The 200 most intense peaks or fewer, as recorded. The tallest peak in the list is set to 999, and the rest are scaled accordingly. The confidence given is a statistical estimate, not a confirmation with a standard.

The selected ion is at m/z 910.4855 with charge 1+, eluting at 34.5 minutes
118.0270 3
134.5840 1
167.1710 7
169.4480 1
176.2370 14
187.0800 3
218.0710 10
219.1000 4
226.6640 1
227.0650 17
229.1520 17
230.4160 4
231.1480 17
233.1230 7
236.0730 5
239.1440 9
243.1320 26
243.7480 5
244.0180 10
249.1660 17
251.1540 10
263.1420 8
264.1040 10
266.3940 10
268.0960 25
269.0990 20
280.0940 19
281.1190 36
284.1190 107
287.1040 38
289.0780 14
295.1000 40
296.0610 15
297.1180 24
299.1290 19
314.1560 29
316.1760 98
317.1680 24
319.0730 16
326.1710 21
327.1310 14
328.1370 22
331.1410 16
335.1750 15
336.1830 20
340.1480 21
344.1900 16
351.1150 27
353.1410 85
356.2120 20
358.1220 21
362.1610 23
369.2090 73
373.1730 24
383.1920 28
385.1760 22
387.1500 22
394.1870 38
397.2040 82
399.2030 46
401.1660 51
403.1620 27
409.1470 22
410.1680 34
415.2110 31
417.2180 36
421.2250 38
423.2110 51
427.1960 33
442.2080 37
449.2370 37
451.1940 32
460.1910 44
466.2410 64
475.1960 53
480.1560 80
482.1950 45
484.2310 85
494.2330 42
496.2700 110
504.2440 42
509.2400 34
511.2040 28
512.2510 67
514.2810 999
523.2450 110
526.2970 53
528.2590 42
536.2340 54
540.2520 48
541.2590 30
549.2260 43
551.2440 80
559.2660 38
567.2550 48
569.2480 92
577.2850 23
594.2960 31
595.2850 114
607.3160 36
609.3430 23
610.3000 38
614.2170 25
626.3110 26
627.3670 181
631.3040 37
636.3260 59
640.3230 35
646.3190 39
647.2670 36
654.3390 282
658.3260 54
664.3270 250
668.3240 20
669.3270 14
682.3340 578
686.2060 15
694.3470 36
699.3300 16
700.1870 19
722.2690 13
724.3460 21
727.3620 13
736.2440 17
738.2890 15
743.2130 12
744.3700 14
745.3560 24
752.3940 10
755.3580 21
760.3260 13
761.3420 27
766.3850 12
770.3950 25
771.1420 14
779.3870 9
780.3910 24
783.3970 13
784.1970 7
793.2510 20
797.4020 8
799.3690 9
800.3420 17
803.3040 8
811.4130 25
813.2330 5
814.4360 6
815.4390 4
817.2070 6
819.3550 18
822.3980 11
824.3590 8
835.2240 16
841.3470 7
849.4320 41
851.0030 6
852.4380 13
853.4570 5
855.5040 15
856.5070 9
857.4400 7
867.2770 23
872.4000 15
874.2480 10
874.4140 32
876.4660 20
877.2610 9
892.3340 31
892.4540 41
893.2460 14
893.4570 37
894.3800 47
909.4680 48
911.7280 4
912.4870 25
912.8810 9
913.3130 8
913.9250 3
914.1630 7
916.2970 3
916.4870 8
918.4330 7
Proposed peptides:
* GPELPTSPL: very high
Elemental formula: C41H67N9O14
Monoisotopic mass: 909.4807 Da
Precursor mass error: -2.8 ppm
Intensity explained: 45%
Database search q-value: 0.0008
Precursor neutral mass: 909.478 Da
Residues whose order the peaks leave open: P2-E3
Peak assignments: [(229.1520, "y2"), (243.1320, "internal-EL"), (284.1190, "b3"), (316.1760, "y3"), (369.2090, "a4"), (383.1920, "internal-PTSP"), (397.2040, "b4"), (399.2030, "y4-H2O"), (417.2180, "y4"), (496.2700, "y5-H2O"), (514.2810, "y5"), (577.2850, "b6-H2O"), (595.2850, "b6"), (609.3430, "y6-H2O"), (627.3670, "y6"), (654.3390, "a7"), (664.3270, "b7-H2O"), (682.3340, "b7"), (761.3420, "b8-H2O"), (779.3870, "b8"), (853.4570, "y8"), (892.4540, "precursor-H2O"), (893.4570, "precursor-H2O isotope")]
Apparently also in the isolation window: SEVGSVVSF, charge 1, m/z 910.45; its peaks: b5 460.1910, b6 559.2660, b7 658.3260, b8 745.3560

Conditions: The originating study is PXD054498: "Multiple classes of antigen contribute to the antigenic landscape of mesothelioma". Taxonomy: Homo sapiens. The peptides were measured without protease digestion. The measurements were made on Bruker Daltonics timsTOF series.